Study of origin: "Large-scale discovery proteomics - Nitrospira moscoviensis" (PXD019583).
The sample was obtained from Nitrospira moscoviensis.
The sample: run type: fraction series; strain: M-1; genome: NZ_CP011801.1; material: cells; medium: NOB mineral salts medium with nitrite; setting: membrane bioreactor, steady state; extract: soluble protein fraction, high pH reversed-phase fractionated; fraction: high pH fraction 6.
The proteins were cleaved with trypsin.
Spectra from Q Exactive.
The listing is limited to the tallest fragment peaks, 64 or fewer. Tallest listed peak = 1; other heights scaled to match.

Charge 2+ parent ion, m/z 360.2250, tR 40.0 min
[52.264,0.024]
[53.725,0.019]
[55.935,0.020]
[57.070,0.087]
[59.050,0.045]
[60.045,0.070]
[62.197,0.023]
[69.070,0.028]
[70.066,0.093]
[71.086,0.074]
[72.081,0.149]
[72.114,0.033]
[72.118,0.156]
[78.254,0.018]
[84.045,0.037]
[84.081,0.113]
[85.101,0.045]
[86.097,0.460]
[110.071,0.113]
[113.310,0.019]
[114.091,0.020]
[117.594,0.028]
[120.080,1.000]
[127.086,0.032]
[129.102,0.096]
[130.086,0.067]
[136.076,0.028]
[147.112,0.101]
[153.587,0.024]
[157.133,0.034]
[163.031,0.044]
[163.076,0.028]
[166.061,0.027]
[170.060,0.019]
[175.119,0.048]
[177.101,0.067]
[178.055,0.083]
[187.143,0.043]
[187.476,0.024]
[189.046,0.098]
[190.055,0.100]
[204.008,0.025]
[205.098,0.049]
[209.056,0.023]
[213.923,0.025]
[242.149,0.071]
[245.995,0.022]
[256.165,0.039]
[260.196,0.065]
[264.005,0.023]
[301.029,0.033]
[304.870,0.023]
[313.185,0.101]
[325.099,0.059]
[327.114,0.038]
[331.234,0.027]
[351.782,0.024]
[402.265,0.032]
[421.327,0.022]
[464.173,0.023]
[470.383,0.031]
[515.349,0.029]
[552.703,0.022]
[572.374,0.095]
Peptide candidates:
#1 FGLAAIK	99%
Modifications: none
Calculated mass: 718.4378 Da
Precursor error: -3.2 ppm
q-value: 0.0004
From protein: DNA polymerase III subunit alpha (dnaE, A0A0K2GC83)
Residues: 826-832
Species: Nitrospira moscoviensis
Fragment assignments:
* 84.08 = immonium K-NH3
* 86.10 = immonium L/I
* 120.08 = immonium F
* 129.10 = y1-H2O
* 130.09 = y1-NH3
* 147.11 = y1
* 177.10 = a2
* 205.10 = b2
* 242.15 = GLA internal
* 256.17 = LAA internal
* 260.20 = y2
* 313.19 = GLAA internal
* 331.23 = y3
* 402.27 = y4
* 515.35 = y5
* 572.37 = y6